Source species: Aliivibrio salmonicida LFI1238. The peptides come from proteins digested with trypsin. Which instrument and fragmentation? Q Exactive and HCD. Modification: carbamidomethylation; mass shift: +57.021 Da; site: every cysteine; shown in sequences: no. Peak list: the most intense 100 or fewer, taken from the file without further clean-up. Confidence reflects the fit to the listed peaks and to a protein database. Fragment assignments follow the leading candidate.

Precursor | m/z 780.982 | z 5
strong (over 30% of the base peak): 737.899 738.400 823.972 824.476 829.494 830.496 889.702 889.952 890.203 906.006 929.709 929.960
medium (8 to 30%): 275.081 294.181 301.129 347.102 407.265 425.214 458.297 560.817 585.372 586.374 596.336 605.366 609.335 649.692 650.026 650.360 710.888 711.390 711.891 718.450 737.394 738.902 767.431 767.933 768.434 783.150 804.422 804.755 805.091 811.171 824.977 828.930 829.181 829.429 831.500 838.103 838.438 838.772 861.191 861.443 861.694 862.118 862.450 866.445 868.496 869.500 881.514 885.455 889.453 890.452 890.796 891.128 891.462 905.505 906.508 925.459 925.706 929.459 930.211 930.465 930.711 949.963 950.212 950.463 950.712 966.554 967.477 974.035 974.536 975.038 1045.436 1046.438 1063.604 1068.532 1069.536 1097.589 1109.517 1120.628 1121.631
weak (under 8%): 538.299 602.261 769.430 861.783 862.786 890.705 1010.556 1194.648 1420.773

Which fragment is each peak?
[(585.372, "y5"), (829.494, "y7"), (966.554, "y8"), (1063.604, "y9"), (1120.628, "y10"), (560.817, "y10²⁺"), (596.336, "y11²⁺"), (1420.773, "y14"), (710.888, "y14²⁺"), (767.431, "y15²⁺"), (823.972, "y16²⁺"), (905.505, "y17²⁺"), (974.035, "y18²⁺"), (649.692, "y18³⁺"), (804.422, "y22³⁺"), (838.103, "y23³⁺"), (347.102, "b3"), (1045.436, "b9"), (586.374, "y5 isotope"), (650.026, "y18³⁺ isotope"), (650.360, "y18³⁺ 2nd isotope"), (711.390, "y14²⁺ isotope"), (711.891, "y14²⁺ 2nd isotope"), (767.933, "y15²⁺ isotope"), (768.434, "y15²⁺ 2nd isotope"), (804.755, "y22³⁺ isotope"), (805.091, "y22³⁺ 2nd isotope"), (824.476, "y16²⁺ isotope"), (824.977, "y16²⁺ 2nd isotope"), (830.496, "y7 isotope"), (831.500, "y7 2nd isotope"), (838.438, "y23³⁺ isotope"), (838.772, "y23³⁺ 2nd isotope"), (906.006, "y17²⁺ isotope"), (906.508, "y17²⁺ 2nd isotope"), (974.536, "y18²⁺ isotope"), (975.038, "y18²⁺ 2nd isotope"), (1046.438, "b9 isotope"), (1121.631, "y10 isotope")]

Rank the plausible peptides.
1. DACNEALRDWSATYETAHYLLGTAAGPHPFPTIVR (confident, 99%)
Likely also present: ALIM(+15.99)PNLVPPVITTEQALSYR, 3+, precursor 781.43. Ions: y3 425.214, y4 538.299, y5 609.335, y6 737.394, b7 769.430, b8 868.496, y9 1068.532